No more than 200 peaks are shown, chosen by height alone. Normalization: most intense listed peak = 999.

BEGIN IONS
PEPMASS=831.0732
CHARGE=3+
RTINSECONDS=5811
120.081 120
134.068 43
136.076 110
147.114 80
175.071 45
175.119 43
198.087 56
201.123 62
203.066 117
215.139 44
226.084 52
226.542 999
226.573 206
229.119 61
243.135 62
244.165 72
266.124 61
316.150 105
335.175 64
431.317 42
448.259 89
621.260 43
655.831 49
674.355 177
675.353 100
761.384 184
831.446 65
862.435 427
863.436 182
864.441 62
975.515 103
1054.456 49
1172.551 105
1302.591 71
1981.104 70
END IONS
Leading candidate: SDLESYIHQVENTITSPEIGMK
Match probability: 0.90
Lower-ranked matches: none
PTMs: none | Calculated monoisotopic mass: 2490.1948 Da | Observed mass: 2490.198 Da | Residues the ladder does not order: S1-D2, E4-V10, E11-T13, P17-E18, G20-M21
Peaks accounted for: 147.114 = y1 +K | 335.175 = y3 +GM | 448.259 = y4 +I | 674.355 = y6 +PE | 761.384 = y7 +S | 862.435 = y8 +T | 975.515 = y9 +I | 203.066 = b2 +SD | 316.150 = b3 +L | 1172.551 = b10 | 175.071 = a2 | 201.123 = internal-DL-CO | 215.139 = internal-TI | 229.119 = internal-DL | 243.135 = internal-LE | 266.124 = internal-HQ | 136.076 = imm. Y | 675.353 = y6 M+1 | 863.436 = y8 M+1 | 864.441 = y8 M+2

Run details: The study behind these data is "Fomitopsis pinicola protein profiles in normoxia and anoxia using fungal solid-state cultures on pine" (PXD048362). The sample derives from Fomitopsis pinicola. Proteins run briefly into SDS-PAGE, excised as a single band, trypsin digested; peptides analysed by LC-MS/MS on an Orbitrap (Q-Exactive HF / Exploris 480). Proteolysis: trypsin. The measurements were made on Orbitrap Exploris 480.